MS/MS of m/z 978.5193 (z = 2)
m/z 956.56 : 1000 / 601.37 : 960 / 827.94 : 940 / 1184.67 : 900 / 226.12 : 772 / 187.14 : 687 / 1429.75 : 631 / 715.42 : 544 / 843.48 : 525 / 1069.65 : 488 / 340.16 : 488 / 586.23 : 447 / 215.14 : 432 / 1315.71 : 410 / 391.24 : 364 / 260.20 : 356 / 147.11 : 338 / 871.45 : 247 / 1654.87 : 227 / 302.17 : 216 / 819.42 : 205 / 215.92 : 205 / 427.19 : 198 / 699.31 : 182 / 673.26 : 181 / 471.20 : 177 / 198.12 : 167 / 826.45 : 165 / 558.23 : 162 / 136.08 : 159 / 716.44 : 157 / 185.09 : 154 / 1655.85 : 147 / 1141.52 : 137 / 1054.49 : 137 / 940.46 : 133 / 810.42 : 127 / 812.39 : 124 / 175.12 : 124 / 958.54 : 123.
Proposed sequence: TISPQNMDILQNPLMIK
Probability: 0.99
Could also be: nothing close
Mods: none; Monoisotopic mass: 1955.0220 Da; Share of listed intensity explained: 86%; Cleavages seen: 13 of 16; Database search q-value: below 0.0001; Source protein: Alpha-N-acetylgalactosaminidase (Naga, Q9QWR8); Position in protein: 288-304; Measured neutral mass: 1955.024 Da; Order not shown by the fragments: T1-I2, P4-Q5, P13-L14
Annotation: 147.11 y1 +K | 260.20 y2 +I | 391.24 y3 +M | 601.37 y5 +PL | 715.42 y6 +N | 843.48 y7 +Q | 956.56 y8 +L | 1069.65 y9 +I | 1184.67 y10 +D | 1315.71 y11 +M | 1429.75 y12 +N | 1654.87 y14 +PQ | 827.94 y14^2 | 871.45 y15^2 +S | 215.14 b2 +TI | 302.17 b3 +S | 826.45 y7-NH3 | 819.42 y14-NH3^2 | 187.14 a2 | 185.09 internal-SP | 198.12 internal-PQ-CO | 226.12 internal-PQ | 340.16 internal-PQN | 427.19 internal-SPQN | 471.20 internal-PQNM | 586.23 internal-PQNMD | 699.31 internal-PQNMDI

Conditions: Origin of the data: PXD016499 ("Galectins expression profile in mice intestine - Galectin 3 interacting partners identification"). The specimen is from Mus musculus. Sample details: strain: C57BL/6; material: jejunum enterocytes. Protease used: trypsin. Which fragmentation method? HCD.